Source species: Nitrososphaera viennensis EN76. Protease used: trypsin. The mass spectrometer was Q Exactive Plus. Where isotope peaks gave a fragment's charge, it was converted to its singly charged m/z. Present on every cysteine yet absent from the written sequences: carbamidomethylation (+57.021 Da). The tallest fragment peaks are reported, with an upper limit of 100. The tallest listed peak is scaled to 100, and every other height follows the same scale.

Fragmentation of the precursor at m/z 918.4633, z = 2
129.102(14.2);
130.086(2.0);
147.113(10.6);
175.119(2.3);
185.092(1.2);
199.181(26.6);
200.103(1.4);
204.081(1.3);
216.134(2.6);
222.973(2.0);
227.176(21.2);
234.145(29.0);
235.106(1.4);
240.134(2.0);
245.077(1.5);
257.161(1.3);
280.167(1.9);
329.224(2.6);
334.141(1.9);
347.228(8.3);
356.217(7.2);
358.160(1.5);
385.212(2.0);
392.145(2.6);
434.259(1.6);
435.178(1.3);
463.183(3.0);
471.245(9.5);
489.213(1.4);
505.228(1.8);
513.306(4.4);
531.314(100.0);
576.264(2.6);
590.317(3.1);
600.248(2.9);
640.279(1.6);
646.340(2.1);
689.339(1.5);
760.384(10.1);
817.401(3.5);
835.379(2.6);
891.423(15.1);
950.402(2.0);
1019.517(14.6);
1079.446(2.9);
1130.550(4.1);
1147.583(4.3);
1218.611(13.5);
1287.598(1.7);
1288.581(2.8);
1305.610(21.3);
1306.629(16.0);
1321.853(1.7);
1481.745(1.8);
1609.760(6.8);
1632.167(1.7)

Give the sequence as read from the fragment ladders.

Precursor m/z = 918.4633, charge = 2+, neutral mass = 1834.912 Da.

y series read C-terminus first; origin at water plus a proton (19.018):
y1 147.113: +128.095 = K
y2 234.145: +87.032 = S
y3 347.228: +113.083 = L/I
y4 434.259: +87.031 = S
y5 531.314: +97.055 = P
y6 646.340: +115.026 = D
y7 760.384: +114.044 = N
y8 891.423: +131.039 = M
y9 1019.517: +128.094 = K
y10 1147.583: +128.066 = Q
y11 1218.611: +71.028 = A
y ion 1609.760: +391.149 = an unassigned stretch
Difference between MH+ and the last y ion: 226.16 = possibly L/I + L/I

b series from the N-terminal end, starting value H+ (1.007):
b2 227.176: +226.169 = possibly L/I + L/I
b3 356.217: +129.041 = E
b4 471.245: +115.028 = D
b ion 817.401: +346.156 = an unassigned stretch
b ion 1305.610: +488.209 = an unassigned stretch

The complement of y 1218.611 lies 147.07 from b 471.245: F

Partial sequence: [226.169 Da]EDFAQKMNDPSLSK. I and L are not distinguished.

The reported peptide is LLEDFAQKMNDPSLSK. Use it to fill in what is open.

226.169 = LL (calculated 226.168)
Calculated mass 1834.913 Da; observed 1834.912 Da.

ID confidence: 99%
Annotated peaks: 129.10: y1-H2O | 130.09: y1-NH3 | 147.11: y1 | 185.09: internal PS | 199.18: a2 | 200.10: internal AQ | 216.13: y2-H2O | 227.18: b2 | 234.15: y2 | 245.08: internal ED | 257.16: internal QK | 334.14: internal DFA | 347.23: y3 | 356.22: b3 | 358.16: internal LED | 392.15: internal EDF | 434.26: y4 | 463.18: internal EDFA | 471.25: b4 | 489.21: internal KMND | 505.23: internal LEDF | 513.31: y5-H2O | 531.31: y5 | 646.34: y6 | 760.38: y7 | 817.40: b7 | 891.42: y8 | 1019.52: y9 | 1130.55: y10-NH3 | 1147.58: y10 | 1218.61: y11 | 1287.60: b11-H2O | 1288.58: b11-NH3 | 1305.61: b11 | 1609.76: y14